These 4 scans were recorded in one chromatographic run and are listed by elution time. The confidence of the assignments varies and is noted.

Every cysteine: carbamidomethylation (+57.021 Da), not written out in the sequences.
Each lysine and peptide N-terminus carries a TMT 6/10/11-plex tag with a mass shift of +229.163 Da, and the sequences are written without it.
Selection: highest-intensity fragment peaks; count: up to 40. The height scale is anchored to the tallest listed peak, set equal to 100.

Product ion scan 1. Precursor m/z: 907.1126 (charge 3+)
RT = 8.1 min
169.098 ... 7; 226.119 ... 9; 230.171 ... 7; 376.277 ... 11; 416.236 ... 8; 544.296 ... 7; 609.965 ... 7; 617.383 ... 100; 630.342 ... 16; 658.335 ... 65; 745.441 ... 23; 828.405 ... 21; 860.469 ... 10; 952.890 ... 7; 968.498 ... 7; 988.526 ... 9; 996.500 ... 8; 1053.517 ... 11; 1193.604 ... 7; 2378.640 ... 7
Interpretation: GEAGNP(ox)GPAGPAGPAGNNGADGAP(ox)GAK
Chance of being right: 0.40
Neutral mass: 2718.316 Da
Ions assigned:
* 169.10 = internal-PA
* 226.12 = internal-GPA
* 230.17 = cleaved tag
* 376.28 = y1
* 416.24 = b2
* 544.30 = b4
* 617.38 = y4
* 630.34 = a5
* 658.34 = b5
* 745.44 = y6
* 828.41 = b7
* 860.47 = y7
* 968.50 = a9
* 988.53 = y9
* 996.50 = b9
* 1053.52 = b10

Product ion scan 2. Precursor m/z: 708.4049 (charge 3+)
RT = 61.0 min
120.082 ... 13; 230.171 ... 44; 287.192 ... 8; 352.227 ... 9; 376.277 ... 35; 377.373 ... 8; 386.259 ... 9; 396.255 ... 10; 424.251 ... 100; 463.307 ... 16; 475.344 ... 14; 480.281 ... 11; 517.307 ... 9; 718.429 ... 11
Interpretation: GHPPLIDGQLFNEVK picked at isotope +1
Chance of being right: 0.90
Modified residues: only the fixed ones
Formula: C92[13C]8H158N22[15N]2O26
Matched intensity: 83%
Source protein: Nuclear migration protein nudC (nudc, Q7ZVD2)
Neutral mass: 2122.193 Da (M+1 peak)
Ions assigned:
* 120.08 = imm. F
* 230.17 = cleaved tag
* 287.19 = b1
* 376.28 = y1
* 396.26 = a2
* 424.25 = b2
* 475.34 = y2
* 480.28 = b7^2
* 718.43 = y4

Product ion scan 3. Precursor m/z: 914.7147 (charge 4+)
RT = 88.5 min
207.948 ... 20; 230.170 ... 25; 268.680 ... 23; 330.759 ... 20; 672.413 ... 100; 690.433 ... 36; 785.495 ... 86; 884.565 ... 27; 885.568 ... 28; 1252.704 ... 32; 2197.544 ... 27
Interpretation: LVTEIVQNGDDFTWTQYYPN(deam)NHVVTNK picked at isotope +1
Chance of being right: 0.25
Lower-ranked matches: LVTEIVQNGDDFTWTQYYPNN(deam)HVVTNK picked at isotope +1 (0.20); LVTEIVQN(deam)GDDFTWTQYYPNNHVVTNK picked at isotope +1 (0.15)
Neutral mass: 3654.830 Da (M+1 peak)
Ions assigned, taking the likeliest candidate:
* 230.17 = cleaved tag
* 672.41 = b4
* 690.43 = y4
* 785.50 = b5
* 884.57 = b6
* 885.57 = b6 M+1

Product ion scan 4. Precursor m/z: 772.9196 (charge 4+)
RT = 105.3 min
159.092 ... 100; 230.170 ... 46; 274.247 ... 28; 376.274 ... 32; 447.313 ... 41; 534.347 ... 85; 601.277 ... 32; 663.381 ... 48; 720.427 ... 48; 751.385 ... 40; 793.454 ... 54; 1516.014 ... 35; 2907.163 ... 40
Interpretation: FLFTDKDFINSPVAQADWSAK picked at isotope +1
Chance of being right: 0.75
Lower-ranked matches: FLFTDKDFIN(deam)SPVAQADWSAK (0.10)
A deamidated peptide is hard to tell from a heavier isotope of the unmodified one.
Source protein: Myosin-11a isoform X1 (myh11a, A0A8M9QFE6)
Neutral mass: 3087.649 Da (M+1 peak)
Ions assigned, taking the likeliest candidate:
* 159.09 = imm. W
* 230.17 = cleaved tag
* 376.27 = y1
* 447.31 = y2
* 534.35 = y3
* 663.38 = b7^2
* 720.43 = y4
* 793.45 = b9^2

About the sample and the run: Organism(s): Danio rerio. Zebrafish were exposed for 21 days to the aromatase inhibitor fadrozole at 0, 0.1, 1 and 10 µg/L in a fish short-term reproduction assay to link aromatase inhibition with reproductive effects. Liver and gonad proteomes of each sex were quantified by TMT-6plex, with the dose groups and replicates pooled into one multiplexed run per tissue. Sample conditions: material: testis; time: 21 days exposure. Peptides were generated by digestion with trypsin. Spectra were acquired on Q Exactive.